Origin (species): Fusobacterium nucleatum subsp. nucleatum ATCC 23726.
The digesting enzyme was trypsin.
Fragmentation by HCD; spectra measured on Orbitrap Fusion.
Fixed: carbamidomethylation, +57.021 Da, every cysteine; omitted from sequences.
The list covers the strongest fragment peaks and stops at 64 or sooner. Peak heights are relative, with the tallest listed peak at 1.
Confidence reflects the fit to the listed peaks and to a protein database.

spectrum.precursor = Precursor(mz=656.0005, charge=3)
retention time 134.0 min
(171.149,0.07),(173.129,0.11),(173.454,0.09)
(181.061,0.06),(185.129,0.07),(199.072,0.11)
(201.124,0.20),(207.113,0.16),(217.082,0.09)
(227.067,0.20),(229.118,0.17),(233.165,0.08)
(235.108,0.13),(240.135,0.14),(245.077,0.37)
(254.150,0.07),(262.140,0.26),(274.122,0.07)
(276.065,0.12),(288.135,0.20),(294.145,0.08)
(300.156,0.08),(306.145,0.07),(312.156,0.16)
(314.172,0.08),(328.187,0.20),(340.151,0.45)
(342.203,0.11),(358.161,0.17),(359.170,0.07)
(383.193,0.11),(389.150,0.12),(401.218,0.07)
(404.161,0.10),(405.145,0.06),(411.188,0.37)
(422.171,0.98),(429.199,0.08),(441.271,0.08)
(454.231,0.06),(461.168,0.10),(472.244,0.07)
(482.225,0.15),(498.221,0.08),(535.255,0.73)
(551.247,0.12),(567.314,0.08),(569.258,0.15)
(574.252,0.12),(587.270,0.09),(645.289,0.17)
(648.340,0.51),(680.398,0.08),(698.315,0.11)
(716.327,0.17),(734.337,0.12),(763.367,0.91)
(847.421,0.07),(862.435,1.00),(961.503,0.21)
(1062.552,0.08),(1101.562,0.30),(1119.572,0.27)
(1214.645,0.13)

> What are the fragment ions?
262.140 = y2, 422.171 = y3, 535.255 = y4, 648.340 = y5, 763.367 = y6, 862.435 = y7, 961.503 = y8, 1062.552 = y9, 1119.572 = y10, 245.077 = b2, 358.161 = b3, 429.199 = b4, 587.270 = b6, 734.337 = b7, 847.421 = b8, 404.161 = y3-H2O, 405.145 = y3-NH3, 1101.562 = y10-H2O, 1214.645 = y11-H2O, 227.067 = b2-H2O, 340.151 = b3-H2O, 411.188 = b4-H2O, 482.225 = b5-H2O, 569.258 = b6-H2O, 716.327 = b7-H2O, 217.082 = a2, 173.129 = internal TV-CO, 185.129 = internal LA, 201.124 = internal TV, 207.113 = internal SF-CO, 229.118 = internal DL, 235.108 = internal SF, 274.122 = internal LC, 276.065 = internal CD, 288.135 = internal ASF-H2O, 300.156 = internal DLA, 306.145 = internal ASF, 314.172 = internal VVD, 328.187 = internal VDI, 342.203 = internal DIL, 389.150 = internal LCD, 441.271 = internal VDIL

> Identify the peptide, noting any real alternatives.
EDLAASFLGTVVDILCDK
ID confidence: confident
Alternatives: none in contention

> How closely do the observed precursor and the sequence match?
By calculation the m/z is 655.9994, which means an error of +1.6 ppm.

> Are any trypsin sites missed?
No missed sites.

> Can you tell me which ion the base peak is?
m/z 862.435 = y7; the last 7 residues (VDILCDK), charge 1+.

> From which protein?
tRNA N6-adenosine threonylcarbamoyltransferase (tsaD, Q8RFX8), residues 232 to 249.